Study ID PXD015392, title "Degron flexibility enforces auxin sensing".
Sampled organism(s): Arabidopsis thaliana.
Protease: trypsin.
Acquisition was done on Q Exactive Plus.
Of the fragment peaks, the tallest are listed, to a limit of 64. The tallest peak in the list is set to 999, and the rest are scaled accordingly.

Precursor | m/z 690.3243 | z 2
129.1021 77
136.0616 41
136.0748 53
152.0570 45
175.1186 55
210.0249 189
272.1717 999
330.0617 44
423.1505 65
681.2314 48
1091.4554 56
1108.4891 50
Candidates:
#1 [Carbamyl]-SYEEELAKDPR: 40%
Neutral mass: 1378.634 Da
Matched peaks: 136.0748 -> imm Y, 175.1186 -> y1+, 272.1717 -> y2+, 423.1505 -> b3+, 681.2314 -> b5+, 1091.4554 -> b9-NH3+